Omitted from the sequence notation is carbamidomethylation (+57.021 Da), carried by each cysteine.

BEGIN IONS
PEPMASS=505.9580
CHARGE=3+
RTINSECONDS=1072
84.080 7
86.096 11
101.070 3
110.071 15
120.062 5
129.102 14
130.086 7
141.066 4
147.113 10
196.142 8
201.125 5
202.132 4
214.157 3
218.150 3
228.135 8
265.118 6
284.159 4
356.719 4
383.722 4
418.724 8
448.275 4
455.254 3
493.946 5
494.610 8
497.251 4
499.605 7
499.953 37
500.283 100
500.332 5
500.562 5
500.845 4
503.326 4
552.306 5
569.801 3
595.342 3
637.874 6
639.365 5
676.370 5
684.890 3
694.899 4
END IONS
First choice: QIKETLAHFSLTK
Estimated confidence: fairly confident, 90%
Modifications: none | Theoretical neutral mass: 1514.8457 Da | Bond coverage: 3 of 12 | Protein: hexokinase (HK1, A0A5F5PLX4) | Protein positions: 490-502 | Taxon: Equus caballus | Order taken from the database: Q1-H8, S10-T12
Interpreted peaks:
84.080: imm K-NH3
86.096: imm L/I
101.070: a1
110.071: imm H
129.102: y1-H2O
130.086: y1-NH3
147.113: y1
201.125: internal SL
214.157: a2
383.722: b7-H2O++
448.275: y4
499.953: prec-H2O+++
500.283: prec-NH3+++
569.801: b10-NH3++
595.342: y5
676.370: b12-H2O++

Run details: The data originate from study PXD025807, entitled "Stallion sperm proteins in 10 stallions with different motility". The sample was obtained from Equus caballus. The digestion used trypsin. The experiment used CID for fragmentation.